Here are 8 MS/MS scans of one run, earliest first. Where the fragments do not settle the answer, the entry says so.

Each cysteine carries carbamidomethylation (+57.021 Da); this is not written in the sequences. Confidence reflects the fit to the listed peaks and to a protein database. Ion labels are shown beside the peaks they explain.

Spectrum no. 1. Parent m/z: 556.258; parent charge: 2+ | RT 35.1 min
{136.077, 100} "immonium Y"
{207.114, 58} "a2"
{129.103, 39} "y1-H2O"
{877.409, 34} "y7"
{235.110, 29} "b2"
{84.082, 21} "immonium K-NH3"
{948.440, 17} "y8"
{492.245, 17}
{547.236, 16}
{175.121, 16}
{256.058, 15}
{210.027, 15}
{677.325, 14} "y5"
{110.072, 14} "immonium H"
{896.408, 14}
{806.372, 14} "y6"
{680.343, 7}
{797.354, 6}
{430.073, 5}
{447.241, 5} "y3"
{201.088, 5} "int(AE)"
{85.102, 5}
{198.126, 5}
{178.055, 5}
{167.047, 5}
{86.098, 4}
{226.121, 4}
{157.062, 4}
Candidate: YAAETEHYK
Certainty: high
Calculated monoisotopic mass: 1110.4982 Da | Matched intensity: 71%

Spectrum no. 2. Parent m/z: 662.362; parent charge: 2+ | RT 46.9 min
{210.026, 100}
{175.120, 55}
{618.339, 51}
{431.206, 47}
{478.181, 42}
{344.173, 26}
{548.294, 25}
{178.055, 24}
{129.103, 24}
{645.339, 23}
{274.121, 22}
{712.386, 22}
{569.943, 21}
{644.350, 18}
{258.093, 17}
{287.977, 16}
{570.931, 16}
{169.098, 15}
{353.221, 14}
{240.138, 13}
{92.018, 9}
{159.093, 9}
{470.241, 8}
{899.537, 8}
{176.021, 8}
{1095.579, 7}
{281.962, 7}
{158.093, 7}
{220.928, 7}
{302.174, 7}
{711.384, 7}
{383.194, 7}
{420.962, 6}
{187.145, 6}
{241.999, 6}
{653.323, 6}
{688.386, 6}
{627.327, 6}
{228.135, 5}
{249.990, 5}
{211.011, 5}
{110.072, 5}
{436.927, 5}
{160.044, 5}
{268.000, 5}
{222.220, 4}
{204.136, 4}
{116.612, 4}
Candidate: unknown

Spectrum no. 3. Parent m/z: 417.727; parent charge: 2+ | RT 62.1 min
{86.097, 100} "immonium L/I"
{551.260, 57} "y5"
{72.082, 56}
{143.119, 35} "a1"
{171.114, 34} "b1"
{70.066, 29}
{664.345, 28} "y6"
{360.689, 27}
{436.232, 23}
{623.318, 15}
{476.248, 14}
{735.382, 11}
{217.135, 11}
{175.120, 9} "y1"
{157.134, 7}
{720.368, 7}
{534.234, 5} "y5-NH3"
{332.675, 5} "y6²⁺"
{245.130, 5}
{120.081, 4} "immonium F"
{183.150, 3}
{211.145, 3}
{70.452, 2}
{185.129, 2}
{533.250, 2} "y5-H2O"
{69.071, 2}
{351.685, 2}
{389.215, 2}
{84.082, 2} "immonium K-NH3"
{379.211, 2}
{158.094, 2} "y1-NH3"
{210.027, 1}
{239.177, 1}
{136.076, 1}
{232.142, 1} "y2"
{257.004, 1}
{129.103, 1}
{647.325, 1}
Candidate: [Acetyl]-KLFDGGR
Certainty: low

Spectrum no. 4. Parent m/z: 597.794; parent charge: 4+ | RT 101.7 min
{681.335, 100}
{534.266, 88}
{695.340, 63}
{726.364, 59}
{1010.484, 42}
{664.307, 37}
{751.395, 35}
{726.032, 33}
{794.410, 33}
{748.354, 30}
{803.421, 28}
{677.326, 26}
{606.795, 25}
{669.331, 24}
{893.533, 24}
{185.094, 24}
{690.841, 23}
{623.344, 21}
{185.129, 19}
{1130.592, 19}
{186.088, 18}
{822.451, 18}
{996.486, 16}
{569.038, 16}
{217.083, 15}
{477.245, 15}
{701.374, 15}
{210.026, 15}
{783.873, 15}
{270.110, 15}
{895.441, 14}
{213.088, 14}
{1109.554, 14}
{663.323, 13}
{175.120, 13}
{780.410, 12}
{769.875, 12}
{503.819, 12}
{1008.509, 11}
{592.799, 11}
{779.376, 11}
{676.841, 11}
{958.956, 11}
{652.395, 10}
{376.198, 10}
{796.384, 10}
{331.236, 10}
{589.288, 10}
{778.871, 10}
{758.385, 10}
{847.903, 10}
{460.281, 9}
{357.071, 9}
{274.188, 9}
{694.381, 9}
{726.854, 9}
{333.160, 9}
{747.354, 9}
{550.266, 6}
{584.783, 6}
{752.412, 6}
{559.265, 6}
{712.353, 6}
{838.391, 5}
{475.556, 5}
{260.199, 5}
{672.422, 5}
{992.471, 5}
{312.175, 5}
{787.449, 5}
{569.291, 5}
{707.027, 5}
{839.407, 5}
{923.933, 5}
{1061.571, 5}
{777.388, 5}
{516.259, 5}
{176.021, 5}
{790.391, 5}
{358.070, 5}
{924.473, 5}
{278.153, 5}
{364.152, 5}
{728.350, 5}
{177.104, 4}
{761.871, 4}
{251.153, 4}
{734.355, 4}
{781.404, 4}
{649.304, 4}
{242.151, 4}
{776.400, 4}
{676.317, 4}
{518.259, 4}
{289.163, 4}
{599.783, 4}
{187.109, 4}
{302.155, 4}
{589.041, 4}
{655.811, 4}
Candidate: none found
Some peaks fit a peptide that may have been co-isolated: LHTEDVVTDVFGTSNR, charge 3, m/z 597.30; its peaks: 175.12 is y1, 251.15 is b2, 289.16 is y2, 477.25 is y4, 534.27 is y5, 681.34 is y6, 695.34 is b6, 1010.48 is b9, 1109.55 is b10

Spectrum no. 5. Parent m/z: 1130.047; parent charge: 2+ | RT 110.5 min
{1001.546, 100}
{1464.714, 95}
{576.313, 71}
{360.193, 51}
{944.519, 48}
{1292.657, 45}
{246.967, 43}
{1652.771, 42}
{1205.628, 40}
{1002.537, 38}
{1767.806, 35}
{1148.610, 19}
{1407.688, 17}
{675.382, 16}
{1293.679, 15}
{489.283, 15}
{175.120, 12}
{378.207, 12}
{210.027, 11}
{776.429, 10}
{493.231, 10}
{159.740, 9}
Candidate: not identified

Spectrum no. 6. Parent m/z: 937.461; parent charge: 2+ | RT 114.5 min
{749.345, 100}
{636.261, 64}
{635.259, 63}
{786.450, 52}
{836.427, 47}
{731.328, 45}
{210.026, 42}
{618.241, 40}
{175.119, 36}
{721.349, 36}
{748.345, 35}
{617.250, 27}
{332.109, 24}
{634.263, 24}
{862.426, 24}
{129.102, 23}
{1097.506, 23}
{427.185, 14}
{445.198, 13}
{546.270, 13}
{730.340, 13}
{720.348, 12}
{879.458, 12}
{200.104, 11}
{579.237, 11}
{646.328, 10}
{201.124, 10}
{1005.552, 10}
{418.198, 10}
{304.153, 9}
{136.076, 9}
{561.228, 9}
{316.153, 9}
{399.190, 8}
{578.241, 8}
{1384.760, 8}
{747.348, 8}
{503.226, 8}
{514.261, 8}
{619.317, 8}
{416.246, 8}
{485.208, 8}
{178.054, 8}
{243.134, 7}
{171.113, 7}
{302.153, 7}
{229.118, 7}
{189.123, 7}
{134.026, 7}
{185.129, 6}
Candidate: unassigned

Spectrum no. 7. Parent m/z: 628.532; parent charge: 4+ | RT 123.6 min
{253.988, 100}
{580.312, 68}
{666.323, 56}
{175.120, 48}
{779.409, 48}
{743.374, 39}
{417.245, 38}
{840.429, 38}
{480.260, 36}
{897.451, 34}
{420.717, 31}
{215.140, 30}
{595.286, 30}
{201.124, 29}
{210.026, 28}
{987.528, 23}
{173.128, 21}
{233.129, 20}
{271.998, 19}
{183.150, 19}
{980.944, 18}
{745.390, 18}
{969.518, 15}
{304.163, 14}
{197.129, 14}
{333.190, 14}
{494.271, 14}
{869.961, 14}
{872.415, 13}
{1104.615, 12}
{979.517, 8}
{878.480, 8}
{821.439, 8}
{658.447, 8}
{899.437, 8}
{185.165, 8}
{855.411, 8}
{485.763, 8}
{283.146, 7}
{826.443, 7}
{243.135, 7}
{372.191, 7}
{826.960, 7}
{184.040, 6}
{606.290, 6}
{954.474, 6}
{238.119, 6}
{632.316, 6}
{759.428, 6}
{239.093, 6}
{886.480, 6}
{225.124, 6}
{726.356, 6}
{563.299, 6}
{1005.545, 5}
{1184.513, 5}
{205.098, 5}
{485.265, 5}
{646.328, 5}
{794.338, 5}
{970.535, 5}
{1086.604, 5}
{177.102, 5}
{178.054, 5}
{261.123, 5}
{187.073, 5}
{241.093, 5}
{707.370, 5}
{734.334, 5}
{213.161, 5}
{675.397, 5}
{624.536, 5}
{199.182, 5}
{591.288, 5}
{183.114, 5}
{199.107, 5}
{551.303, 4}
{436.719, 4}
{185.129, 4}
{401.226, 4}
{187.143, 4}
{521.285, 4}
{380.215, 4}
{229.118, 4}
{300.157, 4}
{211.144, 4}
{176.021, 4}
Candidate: unassigned

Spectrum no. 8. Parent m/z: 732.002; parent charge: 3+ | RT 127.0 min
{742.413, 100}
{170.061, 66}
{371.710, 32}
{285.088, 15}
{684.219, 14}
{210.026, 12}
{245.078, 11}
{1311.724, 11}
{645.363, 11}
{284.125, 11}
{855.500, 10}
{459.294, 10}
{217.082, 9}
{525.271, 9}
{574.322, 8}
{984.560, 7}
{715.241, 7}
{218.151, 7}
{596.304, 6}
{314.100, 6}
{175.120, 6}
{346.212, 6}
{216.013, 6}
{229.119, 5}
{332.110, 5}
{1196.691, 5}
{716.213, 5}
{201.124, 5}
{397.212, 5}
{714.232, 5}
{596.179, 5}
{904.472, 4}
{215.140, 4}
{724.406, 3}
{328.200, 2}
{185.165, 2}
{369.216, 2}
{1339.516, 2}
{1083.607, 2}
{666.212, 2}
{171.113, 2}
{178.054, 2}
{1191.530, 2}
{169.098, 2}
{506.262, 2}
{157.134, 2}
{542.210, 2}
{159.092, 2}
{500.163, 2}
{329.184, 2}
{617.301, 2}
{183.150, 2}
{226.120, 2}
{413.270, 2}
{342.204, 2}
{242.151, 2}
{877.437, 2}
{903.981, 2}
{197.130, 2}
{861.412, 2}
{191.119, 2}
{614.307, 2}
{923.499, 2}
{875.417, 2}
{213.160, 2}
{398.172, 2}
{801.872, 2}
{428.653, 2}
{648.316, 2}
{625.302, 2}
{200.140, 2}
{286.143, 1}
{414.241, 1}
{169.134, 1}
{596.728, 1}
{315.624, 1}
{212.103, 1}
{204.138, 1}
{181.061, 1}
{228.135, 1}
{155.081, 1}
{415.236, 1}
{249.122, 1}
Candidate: not identified

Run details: The sample was digested using trypsin. Tandem mass spectra were obtained on Q Exactive.